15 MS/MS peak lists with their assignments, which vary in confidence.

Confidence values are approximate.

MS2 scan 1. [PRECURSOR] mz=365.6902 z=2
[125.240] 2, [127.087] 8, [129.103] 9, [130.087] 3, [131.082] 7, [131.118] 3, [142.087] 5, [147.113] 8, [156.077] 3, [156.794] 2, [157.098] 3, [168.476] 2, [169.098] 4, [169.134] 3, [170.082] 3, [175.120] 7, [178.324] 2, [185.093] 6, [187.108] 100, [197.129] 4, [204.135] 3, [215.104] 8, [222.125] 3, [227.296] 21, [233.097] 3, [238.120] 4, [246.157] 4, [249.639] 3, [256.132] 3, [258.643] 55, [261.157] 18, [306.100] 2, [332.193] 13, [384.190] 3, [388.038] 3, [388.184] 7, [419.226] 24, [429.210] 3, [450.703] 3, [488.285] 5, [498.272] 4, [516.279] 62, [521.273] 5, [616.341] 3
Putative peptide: DVPSAGGK
How sure: very likely, 95%
Other possibilities: none
Bond coverage: 6 of 7
Explained peaks: 129.103: y1-H2O; 130.087: y1-NH3; 147.113: y1; 157.098: int PS-CO; 169.134: int VP-CO; 185.093: int PS; 187.108: a2; 197.129: int VP; 204.135: y2; 215.104: b2; 238.120: int PSA-H2O; 249.639: y6-H2O++; 256.132: int PSA; 258.643: y6++; 261.157: y3; 332.193: y4; 419.226: y5; 498.272: y6-H2O; 516.279: y6

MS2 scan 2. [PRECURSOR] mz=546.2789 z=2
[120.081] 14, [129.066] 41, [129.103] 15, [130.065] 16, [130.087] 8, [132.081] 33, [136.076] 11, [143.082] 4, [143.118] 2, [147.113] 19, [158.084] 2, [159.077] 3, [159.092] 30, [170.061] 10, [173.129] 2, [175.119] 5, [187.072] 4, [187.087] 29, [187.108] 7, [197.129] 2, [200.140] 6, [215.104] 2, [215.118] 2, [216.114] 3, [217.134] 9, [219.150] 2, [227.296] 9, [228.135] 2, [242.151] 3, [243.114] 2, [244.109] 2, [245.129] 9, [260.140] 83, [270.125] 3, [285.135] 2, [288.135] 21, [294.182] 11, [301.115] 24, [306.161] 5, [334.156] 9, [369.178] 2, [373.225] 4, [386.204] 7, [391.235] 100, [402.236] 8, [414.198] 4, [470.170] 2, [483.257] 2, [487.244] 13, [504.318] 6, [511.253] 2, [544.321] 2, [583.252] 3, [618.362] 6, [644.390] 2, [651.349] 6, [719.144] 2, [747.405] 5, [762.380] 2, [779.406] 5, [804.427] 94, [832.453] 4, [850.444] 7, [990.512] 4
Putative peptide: no reliable match

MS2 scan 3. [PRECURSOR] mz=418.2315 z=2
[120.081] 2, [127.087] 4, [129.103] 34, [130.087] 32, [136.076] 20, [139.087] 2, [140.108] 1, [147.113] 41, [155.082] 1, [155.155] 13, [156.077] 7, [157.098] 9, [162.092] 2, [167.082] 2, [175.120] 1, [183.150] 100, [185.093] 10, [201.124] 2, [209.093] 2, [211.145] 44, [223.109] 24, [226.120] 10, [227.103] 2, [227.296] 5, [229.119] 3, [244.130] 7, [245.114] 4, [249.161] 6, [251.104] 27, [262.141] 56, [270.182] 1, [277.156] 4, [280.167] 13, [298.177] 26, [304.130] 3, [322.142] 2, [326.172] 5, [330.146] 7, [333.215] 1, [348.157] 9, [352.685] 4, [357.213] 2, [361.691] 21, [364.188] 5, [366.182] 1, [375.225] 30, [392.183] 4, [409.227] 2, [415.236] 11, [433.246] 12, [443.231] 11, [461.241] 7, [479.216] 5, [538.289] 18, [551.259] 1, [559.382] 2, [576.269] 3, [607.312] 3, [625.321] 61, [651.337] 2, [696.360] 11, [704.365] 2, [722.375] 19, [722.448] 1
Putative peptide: LPSDLYK
How sure: long shot, 35%
Other possibilities: none
Explained peaks: 129.103: y1-H2O; 130.087: y1-NH3; 136.076: immonium Y; 147.113: y1; 157.098: int PS-CO; 167.082: int PS-H2O; 183.150: a2; 185.093: int PS; 201.124: int DL-CO; 211.145: b2; 229.119: int DL; 249.161: int LY-CO; 270.182: a3; 277.156: int LY; 280.167: b3-H2O; 298.177: b3; 352.685: y6-H2O++; 361.691: y6++; 392.183: int DLY; 409.227: p-H2O++; 479.216: int SDLY; 538.289: y4; 576.269: int PSDLY; 607.312: y5-H2O; 625.321: y5; 704.365: y6-H2O; 722.375: y6

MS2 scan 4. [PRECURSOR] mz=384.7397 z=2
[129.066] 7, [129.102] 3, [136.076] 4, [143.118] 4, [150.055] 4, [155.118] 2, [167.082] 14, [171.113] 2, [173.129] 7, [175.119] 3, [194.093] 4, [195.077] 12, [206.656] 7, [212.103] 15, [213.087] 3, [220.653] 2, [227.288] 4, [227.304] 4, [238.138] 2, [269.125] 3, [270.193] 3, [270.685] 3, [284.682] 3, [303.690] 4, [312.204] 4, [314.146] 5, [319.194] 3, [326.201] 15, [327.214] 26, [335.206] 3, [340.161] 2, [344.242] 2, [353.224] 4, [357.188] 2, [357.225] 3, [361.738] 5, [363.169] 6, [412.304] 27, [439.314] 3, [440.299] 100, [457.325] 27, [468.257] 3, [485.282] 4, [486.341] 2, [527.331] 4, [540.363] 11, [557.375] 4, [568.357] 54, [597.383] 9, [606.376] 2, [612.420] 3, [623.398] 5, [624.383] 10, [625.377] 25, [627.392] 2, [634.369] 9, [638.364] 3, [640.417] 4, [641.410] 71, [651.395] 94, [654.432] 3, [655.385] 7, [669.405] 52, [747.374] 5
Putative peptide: no peptide assigned

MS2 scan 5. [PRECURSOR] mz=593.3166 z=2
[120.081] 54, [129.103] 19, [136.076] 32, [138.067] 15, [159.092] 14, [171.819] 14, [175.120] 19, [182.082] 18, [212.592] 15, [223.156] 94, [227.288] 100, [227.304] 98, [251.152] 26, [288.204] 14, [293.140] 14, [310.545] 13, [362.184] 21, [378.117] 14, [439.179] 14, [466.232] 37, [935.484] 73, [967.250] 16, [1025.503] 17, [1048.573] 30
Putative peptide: unidentified

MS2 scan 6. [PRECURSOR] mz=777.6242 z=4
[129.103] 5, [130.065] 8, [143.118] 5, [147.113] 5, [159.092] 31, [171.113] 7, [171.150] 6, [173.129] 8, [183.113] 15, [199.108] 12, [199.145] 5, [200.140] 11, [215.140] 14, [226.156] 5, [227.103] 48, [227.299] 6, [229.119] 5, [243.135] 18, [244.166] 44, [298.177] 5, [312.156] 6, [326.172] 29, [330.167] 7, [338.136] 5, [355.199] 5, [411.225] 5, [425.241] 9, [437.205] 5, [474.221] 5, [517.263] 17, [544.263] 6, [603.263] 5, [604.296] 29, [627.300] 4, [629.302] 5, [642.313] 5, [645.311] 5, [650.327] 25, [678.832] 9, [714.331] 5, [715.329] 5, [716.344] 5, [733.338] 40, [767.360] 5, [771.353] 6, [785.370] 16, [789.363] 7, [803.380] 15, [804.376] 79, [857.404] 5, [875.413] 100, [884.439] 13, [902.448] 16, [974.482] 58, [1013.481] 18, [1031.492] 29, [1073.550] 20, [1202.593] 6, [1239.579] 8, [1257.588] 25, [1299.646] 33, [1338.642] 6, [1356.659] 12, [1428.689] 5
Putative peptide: no peptide assigned

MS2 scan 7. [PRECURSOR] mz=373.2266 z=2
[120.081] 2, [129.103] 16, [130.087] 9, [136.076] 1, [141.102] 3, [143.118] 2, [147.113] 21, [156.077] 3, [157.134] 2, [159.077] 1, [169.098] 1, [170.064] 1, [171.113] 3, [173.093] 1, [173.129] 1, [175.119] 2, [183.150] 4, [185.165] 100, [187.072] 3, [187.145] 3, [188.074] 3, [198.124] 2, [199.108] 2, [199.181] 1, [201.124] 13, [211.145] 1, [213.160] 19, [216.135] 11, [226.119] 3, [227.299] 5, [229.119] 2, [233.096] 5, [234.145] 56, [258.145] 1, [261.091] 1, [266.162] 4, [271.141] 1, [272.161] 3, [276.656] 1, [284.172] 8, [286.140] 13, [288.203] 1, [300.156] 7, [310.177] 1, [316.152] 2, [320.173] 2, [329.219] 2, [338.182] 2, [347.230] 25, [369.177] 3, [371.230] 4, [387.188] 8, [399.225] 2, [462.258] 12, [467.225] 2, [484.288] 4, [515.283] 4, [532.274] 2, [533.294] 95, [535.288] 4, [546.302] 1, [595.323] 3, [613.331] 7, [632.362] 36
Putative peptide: LVADISK
How sure: very likely, 95%
Other possibilities: none
Bond coverage: 6 of 6
Explained peaks: 129.103: y1-H2O; 130.087: y1-NH3; 143.118: int VA-CO; 147.113: y1; 159.077: int AD-CO; 171.113: int VA; 173.129: int IS-CO; 185.165: a2; 187.072: int AD; 201.124: int IS; 213.160: b2; 216.135: y2-H2O; 229.119: int DI; 234.145: y2; 258.145: y5-H2O++; 286.140: int VAD; 300.156: int ADI; 316.152: int DIS; 329.219: y3-H2O; 347.230: y3; 371.230: a4; 387.188: int ADIS; 399.225: b4; 462.258: y4; 515.283: y5-H2O; 533.294: y5; 632.362: y6

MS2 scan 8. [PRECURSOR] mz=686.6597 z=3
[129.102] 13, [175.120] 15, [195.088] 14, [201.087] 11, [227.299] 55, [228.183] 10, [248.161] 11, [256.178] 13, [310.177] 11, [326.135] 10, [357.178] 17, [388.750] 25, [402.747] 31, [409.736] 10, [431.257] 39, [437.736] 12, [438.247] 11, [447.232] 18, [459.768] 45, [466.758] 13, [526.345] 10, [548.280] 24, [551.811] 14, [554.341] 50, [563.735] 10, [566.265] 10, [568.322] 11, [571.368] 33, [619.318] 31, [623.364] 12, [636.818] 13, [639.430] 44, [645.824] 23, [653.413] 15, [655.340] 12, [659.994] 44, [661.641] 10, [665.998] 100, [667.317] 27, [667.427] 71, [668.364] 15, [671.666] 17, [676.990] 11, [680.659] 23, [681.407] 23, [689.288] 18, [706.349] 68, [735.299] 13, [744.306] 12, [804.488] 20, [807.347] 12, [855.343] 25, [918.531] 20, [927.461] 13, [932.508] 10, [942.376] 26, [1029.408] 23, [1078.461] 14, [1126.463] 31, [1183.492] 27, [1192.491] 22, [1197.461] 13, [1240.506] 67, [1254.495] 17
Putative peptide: EAVEHAQATGHVNFQEYK
How sure: long shot, 30%
Other possibilities: none
Explained peaks: 129.102: y1-H2O; 201.087: b2; 310.177: y2; 566.265: b5; 680.659: p-H2O+++; 927.461: y7

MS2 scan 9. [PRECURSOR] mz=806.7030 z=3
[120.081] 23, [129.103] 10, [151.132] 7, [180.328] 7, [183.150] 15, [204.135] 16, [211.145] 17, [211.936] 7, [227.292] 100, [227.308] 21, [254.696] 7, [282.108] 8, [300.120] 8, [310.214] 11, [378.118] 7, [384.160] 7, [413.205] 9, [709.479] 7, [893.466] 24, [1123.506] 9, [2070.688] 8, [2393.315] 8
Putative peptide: unknown

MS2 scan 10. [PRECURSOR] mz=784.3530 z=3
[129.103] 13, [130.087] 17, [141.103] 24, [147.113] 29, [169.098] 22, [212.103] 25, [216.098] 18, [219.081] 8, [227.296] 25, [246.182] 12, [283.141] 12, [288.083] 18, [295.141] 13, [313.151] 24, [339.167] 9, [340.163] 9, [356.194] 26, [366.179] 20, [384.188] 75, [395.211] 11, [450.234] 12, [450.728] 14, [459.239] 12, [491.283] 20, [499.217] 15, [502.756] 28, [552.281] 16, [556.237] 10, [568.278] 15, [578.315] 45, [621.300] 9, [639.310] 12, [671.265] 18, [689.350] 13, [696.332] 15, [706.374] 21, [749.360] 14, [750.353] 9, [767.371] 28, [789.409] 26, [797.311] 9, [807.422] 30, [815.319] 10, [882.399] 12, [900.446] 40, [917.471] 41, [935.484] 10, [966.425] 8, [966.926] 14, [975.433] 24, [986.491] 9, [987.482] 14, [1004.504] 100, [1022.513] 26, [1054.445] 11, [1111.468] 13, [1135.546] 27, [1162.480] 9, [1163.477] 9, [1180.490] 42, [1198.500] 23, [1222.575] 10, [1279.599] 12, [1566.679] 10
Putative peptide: no reliable match

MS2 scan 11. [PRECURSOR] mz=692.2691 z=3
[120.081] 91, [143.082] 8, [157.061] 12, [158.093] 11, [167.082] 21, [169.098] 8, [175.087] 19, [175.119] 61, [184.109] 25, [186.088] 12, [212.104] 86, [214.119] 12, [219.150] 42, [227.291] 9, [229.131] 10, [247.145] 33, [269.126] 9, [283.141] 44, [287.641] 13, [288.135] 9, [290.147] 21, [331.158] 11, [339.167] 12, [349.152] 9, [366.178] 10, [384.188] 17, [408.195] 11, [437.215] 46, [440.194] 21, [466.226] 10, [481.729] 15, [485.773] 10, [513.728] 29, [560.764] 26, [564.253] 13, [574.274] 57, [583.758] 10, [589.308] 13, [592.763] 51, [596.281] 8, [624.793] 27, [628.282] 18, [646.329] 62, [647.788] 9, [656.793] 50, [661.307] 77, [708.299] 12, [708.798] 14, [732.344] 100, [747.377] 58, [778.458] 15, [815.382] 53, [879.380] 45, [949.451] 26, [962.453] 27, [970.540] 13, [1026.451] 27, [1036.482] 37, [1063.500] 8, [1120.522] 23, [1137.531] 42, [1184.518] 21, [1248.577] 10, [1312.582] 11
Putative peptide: unidentified

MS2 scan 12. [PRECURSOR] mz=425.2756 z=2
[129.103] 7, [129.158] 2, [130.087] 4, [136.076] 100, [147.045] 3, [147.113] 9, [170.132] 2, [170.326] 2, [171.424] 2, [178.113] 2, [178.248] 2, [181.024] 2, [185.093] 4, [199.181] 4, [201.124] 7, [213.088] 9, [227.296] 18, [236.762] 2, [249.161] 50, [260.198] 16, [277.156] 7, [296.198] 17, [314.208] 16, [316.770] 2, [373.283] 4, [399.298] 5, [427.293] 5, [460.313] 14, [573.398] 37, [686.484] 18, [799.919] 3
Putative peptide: YLLSLLK
How sure: very likely, 95%
Other possibilities: none
Bond coverage: 6 of 6
Explained peaks: 129.103: y1-H2O; 130.087: y1-NH3; 136.076: immonium Y; 147.113: y1; 201.124: int LS; 249.161: a2; 260.198: y2; 277.156: b2; 296.198: int LLS-H2O; 314.208: int LLS; 373.283: y3; 427.293: int LLSL; 460.313: y4; 573.398: y5; 686.484: y6

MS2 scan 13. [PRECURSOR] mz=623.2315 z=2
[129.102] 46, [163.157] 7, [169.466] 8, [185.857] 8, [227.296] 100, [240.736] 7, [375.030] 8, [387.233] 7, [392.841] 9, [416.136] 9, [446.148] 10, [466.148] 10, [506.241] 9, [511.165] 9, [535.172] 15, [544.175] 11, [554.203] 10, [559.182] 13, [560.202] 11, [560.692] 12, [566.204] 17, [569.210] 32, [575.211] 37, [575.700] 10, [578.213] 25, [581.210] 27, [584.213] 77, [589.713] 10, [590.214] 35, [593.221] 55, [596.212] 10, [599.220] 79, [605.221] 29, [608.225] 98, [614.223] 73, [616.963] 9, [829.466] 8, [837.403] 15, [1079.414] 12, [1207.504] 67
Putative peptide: no reliable match

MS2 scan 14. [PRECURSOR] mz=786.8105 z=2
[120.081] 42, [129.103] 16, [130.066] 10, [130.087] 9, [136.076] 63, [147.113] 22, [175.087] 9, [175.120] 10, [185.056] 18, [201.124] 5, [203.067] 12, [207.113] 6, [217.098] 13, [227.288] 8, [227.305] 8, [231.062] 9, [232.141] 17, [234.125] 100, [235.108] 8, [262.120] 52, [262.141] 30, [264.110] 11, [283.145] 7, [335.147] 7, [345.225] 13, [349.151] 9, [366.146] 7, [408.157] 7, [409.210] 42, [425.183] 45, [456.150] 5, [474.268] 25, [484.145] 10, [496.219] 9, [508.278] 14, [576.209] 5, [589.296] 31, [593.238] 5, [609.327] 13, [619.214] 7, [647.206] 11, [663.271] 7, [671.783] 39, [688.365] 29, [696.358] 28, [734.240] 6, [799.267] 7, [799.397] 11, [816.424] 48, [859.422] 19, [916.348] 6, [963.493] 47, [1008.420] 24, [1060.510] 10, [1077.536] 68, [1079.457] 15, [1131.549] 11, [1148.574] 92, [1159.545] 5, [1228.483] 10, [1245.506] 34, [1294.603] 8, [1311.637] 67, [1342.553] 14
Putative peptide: no confident match

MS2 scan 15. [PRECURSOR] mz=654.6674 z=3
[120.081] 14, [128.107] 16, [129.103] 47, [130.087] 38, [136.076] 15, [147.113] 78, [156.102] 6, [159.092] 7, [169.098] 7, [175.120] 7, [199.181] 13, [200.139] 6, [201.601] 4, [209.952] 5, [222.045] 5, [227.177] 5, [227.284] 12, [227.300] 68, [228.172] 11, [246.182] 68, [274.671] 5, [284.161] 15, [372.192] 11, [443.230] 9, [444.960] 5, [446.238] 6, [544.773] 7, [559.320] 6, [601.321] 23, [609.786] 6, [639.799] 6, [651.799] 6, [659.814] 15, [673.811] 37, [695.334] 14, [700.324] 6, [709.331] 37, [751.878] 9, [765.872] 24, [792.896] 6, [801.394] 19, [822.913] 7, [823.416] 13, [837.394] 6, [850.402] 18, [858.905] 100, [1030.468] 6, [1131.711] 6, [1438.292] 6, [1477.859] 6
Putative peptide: not identified

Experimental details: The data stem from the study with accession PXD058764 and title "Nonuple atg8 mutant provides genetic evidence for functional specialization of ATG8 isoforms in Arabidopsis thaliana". The sample derives from Arabidopsis thaliana. The protease used was trypsin. Instrument and fragmentation method: Orbitrap Exploris 480, HCD.